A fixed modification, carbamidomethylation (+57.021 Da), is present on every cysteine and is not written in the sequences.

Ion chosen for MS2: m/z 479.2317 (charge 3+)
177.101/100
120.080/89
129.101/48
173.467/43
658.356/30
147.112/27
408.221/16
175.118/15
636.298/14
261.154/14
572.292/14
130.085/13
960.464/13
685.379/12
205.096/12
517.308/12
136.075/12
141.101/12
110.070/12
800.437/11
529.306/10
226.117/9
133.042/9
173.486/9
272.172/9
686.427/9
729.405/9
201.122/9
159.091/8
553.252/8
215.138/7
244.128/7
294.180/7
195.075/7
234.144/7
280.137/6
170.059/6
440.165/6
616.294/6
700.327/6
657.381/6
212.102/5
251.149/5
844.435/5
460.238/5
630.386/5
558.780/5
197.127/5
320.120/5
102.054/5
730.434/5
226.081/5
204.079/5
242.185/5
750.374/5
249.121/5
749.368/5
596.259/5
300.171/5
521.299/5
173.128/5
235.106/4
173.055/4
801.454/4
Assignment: GFDGVCAAHIFNK (0.99)
Mods: only the fixed ones | Elemental formula: C64H94N18O18S | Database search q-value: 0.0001 | Precursor neutral mass: 1434.673 Da | Order taken from the database: G1-F2, G4-V5
What each peak is: Imm-H (110.070); Imm-F (120.080); y1-18 (129.101); y1-17 (130.085); Imm-C(cam) (133.042); y1 (147.112); internal DG (173.055); a2 (177.101); b2 (205.096); y2-17 (244.128); internal HI (251.149); y2 (261.154); internal AAH (280.137); b3 (320.120); y3 (408.221); internal CAAH (440.165); y4 (521.299); y10^2+ (558.780); y11^2+ (616.294); y5 (658.356); y6 (729.405); y7 (800.437); y8 (960.464)

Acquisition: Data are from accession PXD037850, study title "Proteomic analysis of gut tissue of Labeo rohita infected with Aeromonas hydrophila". The sample originates from Labeo rohita. Sample details: material: intestine tissue; treatment: vehicle (PBS injection); time: 48 hours post infection. Proteolytic enzyme: trypsin. How were the spectra acquired? On Orbitrap Fusion, using HCD.